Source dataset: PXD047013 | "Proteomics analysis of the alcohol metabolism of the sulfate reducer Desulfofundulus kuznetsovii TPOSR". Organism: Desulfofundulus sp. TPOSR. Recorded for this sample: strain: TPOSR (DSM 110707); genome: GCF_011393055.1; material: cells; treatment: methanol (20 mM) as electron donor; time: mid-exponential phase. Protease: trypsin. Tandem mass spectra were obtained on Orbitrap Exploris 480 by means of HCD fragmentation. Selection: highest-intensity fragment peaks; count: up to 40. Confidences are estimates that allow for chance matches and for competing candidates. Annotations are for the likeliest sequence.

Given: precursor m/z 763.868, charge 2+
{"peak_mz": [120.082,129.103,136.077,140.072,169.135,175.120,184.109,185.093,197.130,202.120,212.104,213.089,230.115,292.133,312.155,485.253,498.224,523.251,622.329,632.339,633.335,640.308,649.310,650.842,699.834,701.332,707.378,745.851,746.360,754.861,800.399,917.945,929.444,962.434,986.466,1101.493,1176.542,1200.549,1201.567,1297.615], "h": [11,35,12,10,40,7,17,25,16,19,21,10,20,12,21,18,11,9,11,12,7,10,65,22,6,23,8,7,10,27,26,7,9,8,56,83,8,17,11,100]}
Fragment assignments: y1 +R at 175.12 | y3 +FY at 485.25 | y5 +TD at 701.33 | y6 +V at 800.40 | y7 +E at 929.44 | y8 +G at 986.47 | y9 +D at 1101.49 | y10 +V at 1200.55 | y11 +P at 1297.62 | y11^2+ at 649.31 | y12^2+ +T at 699.83 | b2 +QT at 230.12 | y11-H2O^2+ at 640.31 | b2-H2O at 212.10 | b2-NH3 at 213.09 | b5-H2O at 523.25 | a2 at 202.12 | prec-H2O^2+ at 754.86 | internal PV-CO at 169.14 | internal PV at 197.13 | internal PVD at 312.16 | internal PVDGE at 498.22 | imm. F at 120.08 | imm. Y at 136.08
Hits:
* QTPVDGEVTDFYR | 0.99
Elemental formula: C67H99N17O24; Intensity explained: 75%; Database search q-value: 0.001; Neutral mass: 1525.721 Da; Specificity: one end was not made by the enzyme